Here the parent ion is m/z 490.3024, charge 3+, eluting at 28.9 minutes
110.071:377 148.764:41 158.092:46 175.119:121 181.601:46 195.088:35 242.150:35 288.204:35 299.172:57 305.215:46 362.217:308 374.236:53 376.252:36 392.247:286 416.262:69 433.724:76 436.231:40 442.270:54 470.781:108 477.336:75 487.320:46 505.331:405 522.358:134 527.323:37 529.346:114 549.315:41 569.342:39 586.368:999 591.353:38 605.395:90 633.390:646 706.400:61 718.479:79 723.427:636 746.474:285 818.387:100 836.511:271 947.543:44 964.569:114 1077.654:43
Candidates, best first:
#1 (tmtpro)-SLQLHGLQLR	near certain, 99%
Modifications: a TMTpro tag on the N-terminus
Calculated monoisotopic mass: 1467.8846 Da
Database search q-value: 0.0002
From protein: RNA cytosine C(5)-methyltransferase NSUN2 (Nsun2, Q1HFZ0)
Precursor neutral mass: 1467.885 Da
Cleavage: one end was not made by the enzyme
Order taken from the database: none
Labelled peaks:
imm(H) 110.071
y1-NH3 158.092
y1 175.119
internal HG 195.088
internal LQ 242.150
y2 288.204
internal GLQ 299.172
intact tag 305.215
y6++ 362.217
b1 392.247
y3 416.262
internal QLHG 436.231
b5++ 442.270
b6++ 470.781
a2 477.336
b2-H2O 487.320
b2 505.331
b7++ 527.323
y4 529.346
y5-NH3 569.342
y5 586.368
b8++ 591.353
a3 605.395
b3 633.390
y6-NH3 706.400
a4 718.479
y6 723.427
b4 746.474
y7 836.511
y8-NH3 947.543
y8 964.569
y9 1077.654

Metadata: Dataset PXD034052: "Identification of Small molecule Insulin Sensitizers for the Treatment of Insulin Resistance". Sample origin: Mus musculus. Recorded for this sample: multiplex: pooled TMTpro-16plex channels of mixed experimental conditions. The proteins had been digested by trypsin. Mass spectrometer Orbitrap Eclipse, fragmentation HCD.